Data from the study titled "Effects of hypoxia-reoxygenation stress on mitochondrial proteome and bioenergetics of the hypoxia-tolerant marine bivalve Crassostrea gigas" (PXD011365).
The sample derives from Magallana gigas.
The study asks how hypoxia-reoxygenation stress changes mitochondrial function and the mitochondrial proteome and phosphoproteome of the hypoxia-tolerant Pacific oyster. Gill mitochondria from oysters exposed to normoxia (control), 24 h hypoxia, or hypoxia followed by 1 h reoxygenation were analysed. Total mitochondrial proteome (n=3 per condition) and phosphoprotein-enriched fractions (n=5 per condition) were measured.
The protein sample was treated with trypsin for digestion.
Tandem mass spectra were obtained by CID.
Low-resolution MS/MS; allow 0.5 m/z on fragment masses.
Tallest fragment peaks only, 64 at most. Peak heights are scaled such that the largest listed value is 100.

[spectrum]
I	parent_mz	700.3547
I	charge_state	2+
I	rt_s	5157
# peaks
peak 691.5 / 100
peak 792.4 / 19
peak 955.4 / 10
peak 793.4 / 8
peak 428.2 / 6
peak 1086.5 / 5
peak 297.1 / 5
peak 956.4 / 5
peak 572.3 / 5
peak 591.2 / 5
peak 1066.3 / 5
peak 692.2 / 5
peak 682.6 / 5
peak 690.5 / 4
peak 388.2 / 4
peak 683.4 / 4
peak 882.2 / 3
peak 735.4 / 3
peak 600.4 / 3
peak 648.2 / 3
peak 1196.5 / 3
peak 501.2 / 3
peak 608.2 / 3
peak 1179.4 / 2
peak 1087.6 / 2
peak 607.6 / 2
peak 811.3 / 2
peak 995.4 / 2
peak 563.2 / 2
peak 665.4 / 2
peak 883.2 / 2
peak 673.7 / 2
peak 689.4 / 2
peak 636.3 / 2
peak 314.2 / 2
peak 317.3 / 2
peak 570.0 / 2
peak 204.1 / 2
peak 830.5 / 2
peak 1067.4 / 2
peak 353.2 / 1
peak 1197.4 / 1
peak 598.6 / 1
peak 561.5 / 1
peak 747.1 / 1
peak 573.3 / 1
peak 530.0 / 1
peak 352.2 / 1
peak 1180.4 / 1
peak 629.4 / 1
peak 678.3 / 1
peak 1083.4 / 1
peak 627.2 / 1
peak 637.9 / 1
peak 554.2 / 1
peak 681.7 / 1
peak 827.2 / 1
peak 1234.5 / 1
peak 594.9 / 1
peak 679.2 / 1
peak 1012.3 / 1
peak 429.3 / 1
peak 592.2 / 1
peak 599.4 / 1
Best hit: QGQMYGYALAIGK - 0.99
Matched intensity: 74%; Backbone bonds with an ion: 8 of 12; Neutral mass: 1398.695 Da; Stretches of unproven order: Q1-Q3, A10-I11, G12-K13
What each peak is: 691.5 (prec-H2O^2+), 792.4 (y8), 955.4 (y9), 793.4 (y8 isotope), 428.2 (b4-NH3), 1086.5 (y10), 297.1 (b3-NH3), 956.4 (y9 isotope), 572.3 (y6), 591.2 (b5-NH3), 1066.3 (b10-NH3), 388.2 (y4), 735.4 (y7), 648.2 (b6-NH3), 1196.5 (b11), 501.2 (y5), 608.2 (b5), 1087.6 (y10 isotope), 811.3 (b7-NH3), 995.4 (b9-NH3), 1067.4 (b10-NH3 isotope), 1197.4 (b11 isotope), 573.3 (y6 isotope), 429.3 (b4-NH3 isotope), 592.2 (b5-NH3 isotope)